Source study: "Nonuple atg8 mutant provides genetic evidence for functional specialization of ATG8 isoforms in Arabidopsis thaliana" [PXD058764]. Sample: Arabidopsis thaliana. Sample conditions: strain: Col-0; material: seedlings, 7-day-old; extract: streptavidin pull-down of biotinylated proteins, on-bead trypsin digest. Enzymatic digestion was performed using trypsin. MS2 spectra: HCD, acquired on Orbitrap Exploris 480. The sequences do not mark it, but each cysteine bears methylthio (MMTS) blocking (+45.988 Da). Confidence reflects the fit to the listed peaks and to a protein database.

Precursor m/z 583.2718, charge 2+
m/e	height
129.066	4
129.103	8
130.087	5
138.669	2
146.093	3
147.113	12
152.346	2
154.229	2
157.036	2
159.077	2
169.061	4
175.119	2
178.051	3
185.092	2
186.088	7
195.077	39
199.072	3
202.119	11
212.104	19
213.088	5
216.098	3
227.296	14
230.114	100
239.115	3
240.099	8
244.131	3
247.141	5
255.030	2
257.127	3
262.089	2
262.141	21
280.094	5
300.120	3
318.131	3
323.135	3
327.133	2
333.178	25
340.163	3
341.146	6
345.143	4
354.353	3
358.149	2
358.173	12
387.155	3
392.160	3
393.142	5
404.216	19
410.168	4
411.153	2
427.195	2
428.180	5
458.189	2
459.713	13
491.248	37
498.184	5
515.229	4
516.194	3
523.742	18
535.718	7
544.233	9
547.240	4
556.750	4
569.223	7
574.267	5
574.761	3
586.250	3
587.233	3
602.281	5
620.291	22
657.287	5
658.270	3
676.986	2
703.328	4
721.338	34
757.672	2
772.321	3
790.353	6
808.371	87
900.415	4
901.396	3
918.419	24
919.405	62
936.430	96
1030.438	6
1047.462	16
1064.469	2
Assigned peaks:
* 147.11 = y1
* 262.14 = y2
* 333.18 = y3
* 404.22 = y4
* 491.25 = y5
* 620.29 = y6
* 721.34 = y7
* 808.37 = y8
* 936.43 = y9
* 230.11 = b2
* 358.17 = b3
* 129.10 = y1-H2O
* 130.09 = y1-NH3
* 244.13 = y2-H2O
* 602.28 = y6-H2O
* 703.33 = y7-H2O
* 790.35 = y8-H2O
* 918.42 = y9-H2O
* 919.41 = y9-NH3
* 459.71 = y9-H2O++
* 1047.46 = y10-NH3
* 523.74 = y10-H2O++
* 212.10 = b2-H2O
* 213.09 = b2-NH3
* 340.16 = b3-H2O
* 341.15 = b3-NH3
* 427.20 = b4-H2O
* 428.18 = b4-NH3
* 657.29 = b6-H2O
* 658.27 = b6-NH3
* 202.12 = a2
* 574.27 = precursor-H2O++
* 574.76 = precursor-NH3++
* 159.08 = int(SA)
* 216.10 = int(QS)
* 257.13 = int(QQ)
* 300.12 = int(STE-H2O)
* 318.13 = int(STE)
* 345.14 = int(SAAD)
Best hit: TQQSTESAADK - 0.99
Modified residues: none | Molecular formula: C45H76N14O22 | Monoisotopic mass: 1164.5259 Da | Explained intensity: 77% | Backbone bonds with an ion: 9 of 10 | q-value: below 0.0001 | Order taken from the database: T1-Q2